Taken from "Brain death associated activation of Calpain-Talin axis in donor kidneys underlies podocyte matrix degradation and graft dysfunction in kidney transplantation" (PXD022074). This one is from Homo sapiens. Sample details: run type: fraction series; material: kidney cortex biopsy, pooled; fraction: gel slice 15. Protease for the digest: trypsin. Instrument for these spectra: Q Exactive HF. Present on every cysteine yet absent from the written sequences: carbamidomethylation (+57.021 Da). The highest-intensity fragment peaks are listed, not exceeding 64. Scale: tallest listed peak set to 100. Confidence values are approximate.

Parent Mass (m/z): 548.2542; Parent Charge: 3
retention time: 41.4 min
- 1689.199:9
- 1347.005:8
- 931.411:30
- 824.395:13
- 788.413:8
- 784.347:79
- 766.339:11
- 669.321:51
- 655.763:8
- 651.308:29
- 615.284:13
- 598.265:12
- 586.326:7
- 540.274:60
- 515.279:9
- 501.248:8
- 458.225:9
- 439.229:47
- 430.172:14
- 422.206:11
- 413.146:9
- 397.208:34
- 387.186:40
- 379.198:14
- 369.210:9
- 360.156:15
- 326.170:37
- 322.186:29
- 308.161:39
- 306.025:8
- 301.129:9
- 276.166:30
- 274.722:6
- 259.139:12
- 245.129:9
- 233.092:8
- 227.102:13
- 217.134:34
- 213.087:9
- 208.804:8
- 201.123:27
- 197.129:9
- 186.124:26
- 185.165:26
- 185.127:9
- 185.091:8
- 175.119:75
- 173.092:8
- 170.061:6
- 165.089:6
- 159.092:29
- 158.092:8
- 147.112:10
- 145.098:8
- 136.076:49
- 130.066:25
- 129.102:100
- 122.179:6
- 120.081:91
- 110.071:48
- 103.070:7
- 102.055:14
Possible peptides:
- GKWNEPFDETYTR: 0.98
PTMs: none
Formula: C74H103N19O24
Explained intensity: 55%
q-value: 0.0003
Source protein: Serpin B9 (SERPINB9, P50453)
Residues: 169-181
Species: Homo sapiens
Precursor neutral mass: 1641.741 Da
Residues whose order the peaks leave open: G1-K2, W3-E5
Peak assignments: y1+ = 175.119, y2+ = 276.166, y3+ = 439.229, y4+ = 540.274, y5+ = 669.321, y6+ = 784.347, y7+ = 931.411, b2+ = 186.124, b5+ = 615.284, y1-NH3+ = 158.092, y2-NH3+ = 259.139, y3-NH3+ = 422.206, y5-H2O+ = 651.308, y6-H2O+ = 766.339, b5-NH3+ = 598.265, int PF-CO = 217.134, int EP = 227.102, int PF = 245.129, int WN = 301.129, int PFD = 360.156, int WNE = 430.172, imm. E = 102.055, imm. F = 120.081, imm. Y = 136.076, imm. W = 159.092